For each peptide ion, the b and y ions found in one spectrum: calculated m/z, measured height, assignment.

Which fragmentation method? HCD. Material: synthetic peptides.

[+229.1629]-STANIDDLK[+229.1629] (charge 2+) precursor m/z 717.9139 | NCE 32
```
317.202,26% b1
376.276,56% y1
418.250,24% b2
489.287,14% b3
489.360,100% y2
603.330,28% b4
604.387,44% y3
716.414,19% b5
719.414,45% y4
831.441,41% b6
946.468,68% b7
1017.578,16% y7
1059.552,12% b8
1118.625,11% y8
```

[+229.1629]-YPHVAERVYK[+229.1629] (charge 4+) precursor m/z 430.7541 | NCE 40
```
314.176,11% b3^2
363.710,2% b4^2
376.276,15% y1
393.234,100% b1
397.758,6% y4^2
399.229,1% b5^2
410.910,1% y8^3
462.279,3% y5^2
490.286,17% b2
497.798,21% y6^2
539.339,18% y2
547.332,18% y7^2
615.861,4% y8^2
627.345,9% b3
638.407,9% y3
664.388,1% y9^2
```

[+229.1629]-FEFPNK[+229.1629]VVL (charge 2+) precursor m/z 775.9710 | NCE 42
```
231.170,12% y2
377.239,50% b1
506.281,100% b2
611.355,33% b6^2
653.350,37% b3
660.889,14% b7^2
687.497,6% y4
710.424,4% b8^2
750.402,3% b4
801.540,3% y5
864.445,7% b5
898.592,20% y6
1045.661,5% y7
1174.703,2% y8
```